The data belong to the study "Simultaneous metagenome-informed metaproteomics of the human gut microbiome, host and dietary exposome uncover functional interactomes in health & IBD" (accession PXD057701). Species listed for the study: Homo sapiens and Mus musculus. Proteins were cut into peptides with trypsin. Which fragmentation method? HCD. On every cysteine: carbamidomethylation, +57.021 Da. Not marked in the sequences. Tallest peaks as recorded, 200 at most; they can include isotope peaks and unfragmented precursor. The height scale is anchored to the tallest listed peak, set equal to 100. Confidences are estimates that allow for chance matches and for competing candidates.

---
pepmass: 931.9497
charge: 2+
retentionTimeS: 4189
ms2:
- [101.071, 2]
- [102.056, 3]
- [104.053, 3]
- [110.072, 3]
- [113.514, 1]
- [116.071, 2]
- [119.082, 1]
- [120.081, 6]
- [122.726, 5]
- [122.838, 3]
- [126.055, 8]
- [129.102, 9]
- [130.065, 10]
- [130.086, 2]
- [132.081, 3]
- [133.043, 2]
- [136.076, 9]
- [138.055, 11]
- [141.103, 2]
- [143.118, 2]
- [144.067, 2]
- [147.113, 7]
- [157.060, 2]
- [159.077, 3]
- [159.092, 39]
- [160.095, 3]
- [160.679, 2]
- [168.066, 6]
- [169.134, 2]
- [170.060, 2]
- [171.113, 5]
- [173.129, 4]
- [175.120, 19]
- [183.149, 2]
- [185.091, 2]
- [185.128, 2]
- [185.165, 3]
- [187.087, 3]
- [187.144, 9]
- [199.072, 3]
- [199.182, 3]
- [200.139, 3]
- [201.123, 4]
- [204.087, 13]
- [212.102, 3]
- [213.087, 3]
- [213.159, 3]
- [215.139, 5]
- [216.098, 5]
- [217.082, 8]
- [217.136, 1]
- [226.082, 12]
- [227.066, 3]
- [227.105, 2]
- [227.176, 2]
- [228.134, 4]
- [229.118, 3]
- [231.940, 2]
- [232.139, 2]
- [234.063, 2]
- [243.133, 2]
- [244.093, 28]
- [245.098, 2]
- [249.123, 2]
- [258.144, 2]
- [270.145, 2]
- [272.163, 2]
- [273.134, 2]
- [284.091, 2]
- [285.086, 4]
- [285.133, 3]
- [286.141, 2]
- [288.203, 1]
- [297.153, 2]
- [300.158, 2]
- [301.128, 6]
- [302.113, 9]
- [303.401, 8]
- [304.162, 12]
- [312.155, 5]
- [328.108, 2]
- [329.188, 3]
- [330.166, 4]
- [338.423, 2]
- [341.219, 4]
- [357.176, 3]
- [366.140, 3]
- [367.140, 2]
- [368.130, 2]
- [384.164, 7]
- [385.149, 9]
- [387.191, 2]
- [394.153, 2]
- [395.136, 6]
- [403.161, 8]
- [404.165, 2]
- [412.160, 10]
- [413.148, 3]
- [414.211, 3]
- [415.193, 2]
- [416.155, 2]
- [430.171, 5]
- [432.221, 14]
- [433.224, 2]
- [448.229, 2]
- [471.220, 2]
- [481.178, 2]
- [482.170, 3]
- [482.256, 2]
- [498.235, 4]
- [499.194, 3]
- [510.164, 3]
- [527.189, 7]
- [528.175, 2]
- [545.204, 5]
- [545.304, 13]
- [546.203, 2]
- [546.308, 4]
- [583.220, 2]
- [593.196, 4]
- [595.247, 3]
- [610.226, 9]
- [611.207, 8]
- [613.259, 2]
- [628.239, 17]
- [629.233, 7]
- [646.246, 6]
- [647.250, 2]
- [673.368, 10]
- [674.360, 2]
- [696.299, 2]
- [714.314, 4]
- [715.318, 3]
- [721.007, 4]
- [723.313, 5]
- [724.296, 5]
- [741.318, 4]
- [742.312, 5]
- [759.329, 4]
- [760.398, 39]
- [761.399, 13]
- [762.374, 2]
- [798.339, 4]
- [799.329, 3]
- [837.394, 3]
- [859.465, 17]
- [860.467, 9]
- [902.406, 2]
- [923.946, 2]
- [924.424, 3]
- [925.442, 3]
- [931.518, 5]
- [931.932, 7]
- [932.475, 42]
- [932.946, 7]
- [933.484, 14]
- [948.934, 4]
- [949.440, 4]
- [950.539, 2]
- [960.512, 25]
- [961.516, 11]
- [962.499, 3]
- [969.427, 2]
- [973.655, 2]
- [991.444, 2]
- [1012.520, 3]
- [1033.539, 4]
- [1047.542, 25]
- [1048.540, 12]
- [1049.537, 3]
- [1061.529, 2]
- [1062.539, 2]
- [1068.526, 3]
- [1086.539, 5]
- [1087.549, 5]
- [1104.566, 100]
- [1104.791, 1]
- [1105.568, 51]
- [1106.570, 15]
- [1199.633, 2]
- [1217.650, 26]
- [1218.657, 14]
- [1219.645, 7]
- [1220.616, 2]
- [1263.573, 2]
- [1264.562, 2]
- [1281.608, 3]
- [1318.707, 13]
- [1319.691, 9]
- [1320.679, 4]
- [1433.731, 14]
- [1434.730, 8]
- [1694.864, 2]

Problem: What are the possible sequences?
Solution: ENWDTLGSTVSQLQER, probability 0.99

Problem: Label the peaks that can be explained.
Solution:
101.071 imm Q
102.056 a1+
143.118 int(LG-CO)
159.092 imm W
160.095 imm W isotope
171.113 int(LG)
173.129 int(TV-CO)
175.120 y1+
187.144 int(TL-CO)
199.072 int(DT-H2O)
201.123 int(TV)
215.139 int(TL)
216.098 a2+
217.082 int(DT)
226.082 b2-H2O+
227.066 b2-NH3+
244.093 b2+
245.098 b2+ isotope
258.144 int(LGS)
272.163 int(TLG)
273.134 int(NW-CO)
301.128 int(NW)
302.113 int(WD)
304.162 y2+
312.155 int(DTL-H2O)
330.166 int(DTL)
385.149 int(WDT-H2O)
403.161 int(WDT)
404.165 int(WDT) isotope
412.160 b3-H2O+
413.148 b3-NH3+
414.211 y3-H2O+
415.193 y3-NH3+
416.155 int(NWD)
430.171 b3+
432.221 y3+
433.224 y3+ isotope
527.189 b4-H2O+
528.175 b4-NH3+
545.204 b4+
545.304 y4+
546.203 b4+ isotope
546.308 y4+ isotope
628.239 b5-H2O+
646.246 b5+
647.250 b5+ isotope
673.368 y5+
741.318 b6-H2O+
742.312 b6-NH3+
759.329 b6+
760.398 y6+
761.399 y6+ isotope
798.339 b7-H2O+
799.329 b7-NH3+
859.465 y7+
860.467 y7+ isotope
960.512 y8+
961.516 y8+ isotope
1047.542 y9+
1048.540 y9+ isotope
1049.537 y9+ 2nd isotope
1104.566 y10+
1105.568 y10+ isotope
1106.570 y10+ 2nd isotope
1199.633 y11-H2O+
1217.650 y11+
1218.657 y11+ isotope
1318.707 y12+
1433.731 y13+
1434.730 y13+ isotope